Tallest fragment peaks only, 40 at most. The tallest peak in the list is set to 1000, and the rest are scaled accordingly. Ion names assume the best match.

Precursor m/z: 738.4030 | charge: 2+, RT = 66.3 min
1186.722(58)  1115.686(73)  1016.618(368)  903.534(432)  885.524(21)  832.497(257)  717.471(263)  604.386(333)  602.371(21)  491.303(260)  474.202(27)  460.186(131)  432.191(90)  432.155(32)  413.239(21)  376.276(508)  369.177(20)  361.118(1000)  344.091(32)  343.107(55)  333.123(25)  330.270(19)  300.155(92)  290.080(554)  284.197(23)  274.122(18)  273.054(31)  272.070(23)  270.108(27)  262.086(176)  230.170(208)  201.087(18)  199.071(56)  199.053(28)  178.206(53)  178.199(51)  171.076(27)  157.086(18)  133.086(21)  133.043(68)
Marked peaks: {"a1": 133.04, "internal EA": 201.09, "tag ion": 230.17, "a2": 262.09, "b2-18": 272.07, "internal AVI": 284.20, "b2": 290.08, "internal EAV": 300.16, "a3": 333.12, "b3-18": 343.11, "b3": 361.12, "y1": 376.28, "internal EAVI": 413.24, "a4": 432.19, "b4": 460.19, "y2": 491.30, "y3": 604.39, "y4": 717.47, "y5": 832.50, "y6-18": 885.52, "y6": 903.53, "y7": 1016.62, "y8": 1115.69, "y9": 1186.72}
Candidate peptides:
#1 C[+57.0215]EAVIADILDK[+229.1629] - near certain
Explained intensity: 91% | Bond coverage: 9 of 10 | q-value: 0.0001 | Protein: Peroxisomal multifunctional enzyme type 2 (Hsd17b4, P51660) | Position in protein: 424-434 | Taxon: Mus musculus | Order not shown by the fragments: C1-E2

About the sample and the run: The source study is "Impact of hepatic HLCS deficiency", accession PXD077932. The material is from Mus musculus. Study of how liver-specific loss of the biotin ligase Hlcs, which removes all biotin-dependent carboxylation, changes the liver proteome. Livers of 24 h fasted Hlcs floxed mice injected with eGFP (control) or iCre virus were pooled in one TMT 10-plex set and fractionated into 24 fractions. Sample conditions: run type: fraction series; material: liver; genotype: Hlcs floxed; time: 24 h fasted; tmt mix: eGFP-injected control and iCre-injected Hlcs liver knockout; fraction: 19. Digestion enzyme: trypsin. Instrument: Orbitrap Fusion Lumos; fragmentation: HCD.